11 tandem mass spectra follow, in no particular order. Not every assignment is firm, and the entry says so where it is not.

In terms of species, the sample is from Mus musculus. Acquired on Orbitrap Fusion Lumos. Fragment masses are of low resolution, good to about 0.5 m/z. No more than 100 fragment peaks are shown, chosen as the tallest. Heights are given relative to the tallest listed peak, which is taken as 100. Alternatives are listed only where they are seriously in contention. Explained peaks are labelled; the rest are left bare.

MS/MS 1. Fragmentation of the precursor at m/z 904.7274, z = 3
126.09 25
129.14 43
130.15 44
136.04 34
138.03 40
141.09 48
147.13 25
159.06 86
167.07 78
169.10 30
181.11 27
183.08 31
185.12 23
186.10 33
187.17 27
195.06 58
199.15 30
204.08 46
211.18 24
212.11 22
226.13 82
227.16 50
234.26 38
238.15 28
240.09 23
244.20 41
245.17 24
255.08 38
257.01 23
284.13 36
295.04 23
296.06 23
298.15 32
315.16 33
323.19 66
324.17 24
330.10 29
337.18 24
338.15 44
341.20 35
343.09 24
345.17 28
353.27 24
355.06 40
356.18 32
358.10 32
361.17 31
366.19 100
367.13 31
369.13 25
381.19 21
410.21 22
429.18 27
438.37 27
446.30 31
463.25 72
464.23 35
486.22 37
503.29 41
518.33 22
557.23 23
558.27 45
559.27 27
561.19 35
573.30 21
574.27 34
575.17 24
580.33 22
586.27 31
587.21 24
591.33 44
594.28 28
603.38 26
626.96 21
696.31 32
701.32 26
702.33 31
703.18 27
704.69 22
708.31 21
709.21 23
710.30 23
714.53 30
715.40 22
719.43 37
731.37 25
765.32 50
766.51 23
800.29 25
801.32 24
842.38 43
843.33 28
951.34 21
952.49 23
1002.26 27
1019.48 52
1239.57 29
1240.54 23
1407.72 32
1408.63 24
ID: no reliable match

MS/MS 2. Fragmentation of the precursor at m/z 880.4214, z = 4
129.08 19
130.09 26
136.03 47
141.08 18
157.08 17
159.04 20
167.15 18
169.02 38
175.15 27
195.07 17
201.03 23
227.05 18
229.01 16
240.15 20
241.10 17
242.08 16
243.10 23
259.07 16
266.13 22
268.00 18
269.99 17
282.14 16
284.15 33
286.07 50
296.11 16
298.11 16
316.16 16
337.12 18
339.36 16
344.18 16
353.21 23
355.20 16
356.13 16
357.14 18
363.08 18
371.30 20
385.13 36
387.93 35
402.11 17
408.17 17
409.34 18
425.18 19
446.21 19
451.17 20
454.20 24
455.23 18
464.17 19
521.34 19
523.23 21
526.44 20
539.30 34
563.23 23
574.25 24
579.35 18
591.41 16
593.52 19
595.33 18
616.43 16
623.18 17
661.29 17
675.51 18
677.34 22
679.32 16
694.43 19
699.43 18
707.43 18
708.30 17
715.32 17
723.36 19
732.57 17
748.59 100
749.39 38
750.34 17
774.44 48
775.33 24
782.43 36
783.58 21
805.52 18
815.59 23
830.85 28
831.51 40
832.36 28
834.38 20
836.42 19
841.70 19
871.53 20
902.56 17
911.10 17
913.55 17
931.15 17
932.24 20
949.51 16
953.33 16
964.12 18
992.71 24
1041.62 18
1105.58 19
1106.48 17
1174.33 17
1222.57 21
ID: unknown

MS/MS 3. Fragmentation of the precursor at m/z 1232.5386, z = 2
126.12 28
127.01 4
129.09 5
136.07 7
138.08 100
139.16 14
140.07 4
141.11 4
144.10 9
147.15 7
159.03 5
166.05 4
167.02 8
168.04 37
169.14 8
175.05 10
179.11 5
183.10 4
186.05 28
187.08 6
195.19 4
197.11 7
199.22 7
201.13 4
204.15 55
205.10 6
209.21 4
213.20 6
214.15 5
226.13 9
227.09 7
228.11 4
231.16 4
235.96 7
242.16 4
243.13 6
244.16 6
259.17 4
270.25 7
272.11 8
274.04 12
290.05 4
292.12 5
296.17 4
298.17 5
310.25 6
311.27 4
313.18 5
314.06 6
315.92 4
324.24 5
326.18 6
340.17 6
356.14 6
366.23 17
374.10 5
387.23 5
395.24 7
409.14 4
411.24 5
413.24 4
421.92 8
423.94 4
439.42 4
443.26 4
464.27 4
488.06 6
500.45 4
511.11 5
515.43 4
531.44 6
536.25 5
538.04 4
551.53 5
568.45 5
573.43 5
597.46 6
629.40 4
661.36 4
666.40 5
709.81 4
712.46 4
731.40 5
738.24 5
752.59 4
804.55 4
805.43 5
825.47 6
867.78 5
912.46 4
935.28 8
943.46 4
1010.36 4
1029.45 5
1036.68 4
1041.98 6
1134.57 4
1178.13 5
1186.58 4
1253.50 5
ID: not identified

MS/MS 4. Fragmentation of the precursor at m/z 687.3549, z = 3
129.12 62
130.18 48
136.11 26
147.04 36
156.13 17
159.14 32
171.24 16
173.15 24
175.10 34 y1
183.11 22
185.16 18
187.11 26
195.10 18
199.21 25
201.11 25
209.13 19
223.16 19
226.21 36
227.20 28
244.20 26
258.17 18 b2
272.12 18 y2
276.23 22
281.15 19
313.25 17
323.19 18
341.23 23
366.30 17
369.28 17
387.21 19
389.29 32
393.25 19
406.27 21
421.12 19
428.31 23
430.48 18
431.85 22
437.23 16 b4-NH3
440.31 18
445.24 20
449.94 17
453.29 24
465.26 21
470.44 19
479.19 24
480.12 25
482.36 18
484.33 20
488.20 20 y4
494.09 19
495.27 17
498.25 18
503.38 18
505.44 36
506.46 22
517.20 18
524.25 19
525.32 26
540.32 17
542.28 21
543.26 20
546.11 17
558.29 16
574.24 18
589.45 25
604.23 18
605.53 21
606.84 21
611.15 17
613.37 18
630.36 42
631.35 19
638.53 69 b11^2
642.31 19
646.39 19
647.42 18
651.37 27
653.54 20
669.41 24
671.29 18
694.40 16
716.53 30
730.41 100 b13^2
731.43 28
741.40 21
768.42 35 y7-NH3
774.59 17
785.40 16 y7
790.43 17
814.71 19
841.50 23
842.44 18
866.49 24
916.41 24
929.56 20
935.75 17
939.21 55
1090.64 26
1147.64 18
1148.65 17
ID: SK(+42.01)VPRSSS(+79.97)VKPSPLSEPR 0.25; alternatively (+42.01)-SKVPRS(+79.97)SSVKPSPLSEPR 0.15; alternatively (+42.01)-S(+79.97)KVPRSSSVKPSPLSEPR 0.15; alternatively SKVPRSSS(+79.97)VK(+42.01)PSPLSEPR 0.10

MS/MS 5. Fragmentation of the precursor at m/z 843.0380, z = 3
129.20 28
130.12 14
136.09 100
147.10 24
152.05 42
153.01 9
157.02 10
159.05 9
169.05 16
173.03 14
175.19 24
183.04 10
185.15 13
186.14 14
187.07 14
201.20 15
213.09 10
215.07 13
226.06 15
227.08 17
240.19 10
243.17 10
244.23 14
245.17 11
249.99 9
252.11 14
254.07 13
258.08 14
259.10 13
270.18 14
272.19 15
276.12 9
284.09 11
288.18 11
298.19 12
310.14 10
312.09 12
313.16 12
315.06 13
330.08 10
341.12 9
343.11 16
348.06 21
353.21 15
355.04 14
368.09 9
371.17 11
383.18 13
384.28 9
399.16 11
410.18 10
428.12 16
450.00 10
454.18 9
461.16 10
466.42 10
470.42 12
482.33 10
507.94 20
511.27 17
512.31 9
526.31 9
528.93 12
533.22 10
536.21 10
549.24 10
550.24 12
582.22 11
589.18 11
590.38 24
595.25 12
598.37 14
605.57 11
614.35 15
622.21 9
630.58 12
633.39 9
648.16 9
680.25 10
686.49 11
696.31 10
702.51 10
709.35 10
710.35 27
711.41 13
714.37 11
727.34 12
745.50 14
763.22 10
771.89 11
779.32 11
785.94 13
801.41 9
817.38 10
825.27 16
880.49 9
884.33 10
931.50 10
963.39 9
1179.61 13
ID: not identified

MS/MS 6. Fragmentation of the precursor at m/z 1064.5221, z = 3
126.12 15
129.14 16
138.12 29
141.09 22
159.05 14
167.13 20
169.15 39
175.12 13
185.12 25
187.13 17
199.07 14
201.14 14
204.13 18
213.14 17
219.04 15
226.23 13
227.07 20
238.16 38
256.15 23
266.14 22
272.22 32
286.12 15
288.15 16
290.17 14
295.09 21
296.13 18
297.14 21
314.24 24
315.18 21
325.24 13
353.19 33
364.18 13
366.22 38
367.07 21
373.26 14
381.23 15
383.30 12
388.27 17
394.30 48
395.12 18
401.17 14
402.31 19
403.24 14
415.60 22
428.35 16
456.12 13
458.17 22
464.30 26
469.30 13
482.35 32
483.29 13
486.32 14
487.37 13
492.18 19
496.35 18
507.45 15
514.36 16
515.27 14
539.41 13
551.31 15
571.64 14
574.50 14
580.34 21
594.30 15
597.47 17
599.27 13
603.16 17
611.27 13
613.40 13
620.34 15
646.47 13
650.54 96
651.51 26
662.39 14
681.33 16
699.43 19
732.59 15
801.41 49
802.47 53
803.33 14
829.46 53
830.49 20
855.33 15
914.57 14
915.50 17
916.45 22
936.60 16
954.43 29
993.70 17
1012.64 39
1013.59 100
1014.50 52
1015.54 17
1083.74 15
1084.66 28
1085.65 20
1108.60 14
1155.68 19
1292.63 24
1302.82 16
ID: not identified

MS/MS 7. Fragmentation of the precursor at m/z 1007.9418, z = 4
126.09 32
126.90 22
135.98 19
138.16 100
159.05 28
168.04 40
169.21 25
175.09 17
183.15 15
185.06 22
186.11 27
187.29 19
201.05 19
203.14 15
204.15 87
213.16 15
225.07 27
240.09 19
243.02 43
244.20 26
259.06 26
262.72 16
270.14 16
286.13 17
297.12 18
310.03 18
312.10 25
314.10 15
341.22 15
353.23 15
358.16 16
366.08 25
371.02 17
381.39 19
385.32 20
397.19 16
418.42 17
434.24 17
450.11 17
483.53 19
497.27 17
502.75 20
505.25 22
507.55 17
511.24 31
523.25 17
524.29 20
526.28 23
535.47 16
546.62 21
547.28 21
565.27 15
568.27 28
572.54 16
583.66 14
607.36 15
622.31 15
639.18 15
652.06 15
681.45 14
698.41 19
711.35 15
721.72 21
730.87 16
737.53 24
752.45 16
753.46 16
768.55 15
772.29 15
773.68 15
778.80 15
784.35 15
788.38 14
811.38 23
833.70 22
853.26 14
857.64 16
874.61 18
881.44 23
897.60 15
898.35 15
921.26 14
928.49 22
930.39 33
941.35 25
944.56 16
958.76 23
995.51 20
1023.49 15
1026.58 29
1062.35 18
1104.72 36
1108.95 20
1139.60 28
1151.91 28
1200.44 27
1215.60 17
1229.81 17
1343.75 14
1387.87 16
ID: none found

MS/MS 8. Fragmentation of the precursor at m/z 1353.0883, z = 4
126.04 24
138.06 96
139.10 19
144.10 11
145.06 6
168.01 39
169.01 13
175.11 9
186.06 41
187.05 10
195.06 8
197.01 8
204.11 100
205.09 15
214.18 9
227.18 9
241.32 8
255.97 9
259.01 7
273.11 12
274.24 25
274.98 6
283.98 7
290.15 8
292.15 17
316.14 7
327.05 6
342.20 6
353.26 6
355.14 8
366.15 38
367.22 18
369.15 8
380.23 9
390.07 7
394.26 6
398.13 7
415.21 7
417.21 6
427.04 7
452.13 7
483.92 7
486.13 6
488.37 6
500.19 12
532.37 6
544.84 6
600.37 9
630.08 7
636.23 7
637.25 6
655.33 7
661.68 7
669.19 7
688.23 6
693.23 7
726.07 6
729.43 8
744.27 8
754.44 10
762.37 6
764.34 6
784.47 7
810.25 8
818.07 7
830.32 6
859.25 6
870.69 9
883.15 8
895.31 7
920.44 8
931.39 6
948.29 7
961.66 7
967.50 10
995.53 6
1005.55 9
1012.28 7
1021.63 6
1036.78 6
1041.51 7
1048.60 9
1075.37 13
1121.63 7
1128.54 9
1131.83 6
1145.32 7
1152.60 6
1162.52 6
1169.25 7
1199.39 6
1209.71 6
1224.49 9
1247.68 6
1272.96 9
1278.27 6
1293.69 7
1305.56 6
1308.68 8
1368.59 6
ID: no confident match

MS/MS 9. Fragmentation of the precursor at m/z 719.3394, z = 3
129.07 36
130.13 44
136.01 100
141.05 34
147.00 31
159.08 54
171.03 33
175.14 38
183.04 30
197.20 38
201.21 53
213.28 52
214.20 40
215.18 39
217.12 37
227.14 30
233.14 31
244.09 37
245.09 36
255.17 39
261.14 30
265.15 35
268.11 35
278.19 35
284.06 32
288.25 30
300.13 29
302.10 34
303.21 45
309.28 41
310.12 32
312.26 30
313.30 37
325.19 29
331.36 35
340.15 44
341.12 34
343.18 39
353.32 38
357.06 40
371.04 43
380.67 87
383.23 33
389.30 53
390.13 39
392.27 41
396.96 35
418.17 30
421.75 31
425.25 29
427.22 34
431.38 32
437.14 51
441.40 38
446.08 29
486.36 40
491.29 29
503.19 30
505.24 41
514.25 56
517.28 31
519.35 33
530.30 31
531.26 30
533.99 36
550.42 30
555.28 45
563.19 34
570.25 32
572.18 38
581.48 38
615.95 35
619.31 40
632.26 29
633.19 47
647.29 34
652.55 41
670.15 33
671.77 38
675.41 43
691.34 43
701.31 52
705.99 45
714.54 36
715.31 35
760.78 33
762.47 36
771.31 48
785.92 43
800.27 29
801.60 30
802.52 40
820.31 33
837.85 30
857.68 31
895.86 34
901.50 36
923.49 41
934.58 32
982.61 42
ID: unassigned

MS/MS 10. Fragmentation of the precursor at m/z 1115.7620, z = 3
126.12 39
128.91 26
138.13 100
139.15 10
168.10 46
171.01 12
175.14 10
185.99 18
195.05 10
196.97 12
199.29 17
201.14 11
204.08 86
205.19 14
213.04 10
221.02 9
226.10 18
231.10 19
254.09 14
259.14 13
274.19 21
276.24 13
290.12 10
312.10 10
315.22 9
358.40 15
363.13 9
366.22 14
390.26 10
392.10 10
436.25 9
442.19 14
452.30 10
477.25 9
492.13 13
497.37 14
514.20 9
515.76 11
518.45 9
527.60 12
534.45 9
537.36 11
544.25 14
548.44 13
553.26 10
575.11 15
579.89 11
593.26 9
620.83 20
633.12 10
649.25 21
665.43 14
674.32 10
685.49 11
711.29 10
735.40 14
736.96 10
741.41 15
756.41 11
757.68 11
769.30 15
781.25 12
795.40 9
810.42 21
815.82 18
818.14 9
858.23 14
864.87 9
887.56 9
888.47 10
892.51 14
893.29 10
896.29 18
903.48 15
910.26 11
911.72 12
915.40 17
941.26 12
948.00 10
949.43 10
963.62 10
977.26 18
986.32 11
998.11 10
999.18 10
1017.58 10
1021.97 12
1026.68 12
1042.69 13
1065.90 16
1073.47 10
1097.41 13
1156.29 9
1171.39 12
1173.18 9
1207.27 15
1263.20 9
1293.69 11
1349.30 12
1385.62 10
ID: none found

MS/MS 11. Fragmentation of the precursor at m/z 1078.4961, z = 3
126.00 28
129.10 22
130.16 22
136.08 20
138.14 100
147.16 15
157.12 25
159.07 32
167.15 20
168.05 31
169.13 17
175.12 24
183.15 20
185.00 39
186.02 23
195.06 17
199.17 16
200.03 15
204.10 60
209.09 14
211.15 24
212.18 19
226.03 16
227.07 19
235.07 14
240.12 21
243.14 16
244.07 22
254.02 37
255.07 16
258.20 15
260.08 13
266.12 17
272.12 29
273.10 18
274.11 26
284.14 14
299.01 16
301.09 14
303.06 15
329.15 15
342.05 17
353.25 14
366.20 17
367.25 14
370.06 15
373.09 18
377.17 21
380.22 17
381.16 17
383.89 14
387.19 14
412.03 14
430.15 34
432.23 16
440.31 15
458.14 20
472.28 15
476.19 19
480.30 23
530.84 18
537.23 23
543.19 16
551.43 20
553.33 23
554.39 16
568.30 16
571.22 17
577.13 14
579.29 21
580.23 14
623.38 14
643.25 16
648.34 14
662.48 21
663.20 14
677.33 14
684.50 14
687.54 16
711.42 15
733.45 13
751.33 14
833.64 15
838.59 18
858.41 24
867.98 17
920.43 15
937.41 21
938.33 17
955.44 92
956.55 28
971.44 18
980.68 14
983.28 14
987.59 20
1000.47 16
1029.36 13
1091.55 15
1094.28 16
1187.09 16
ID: unidentified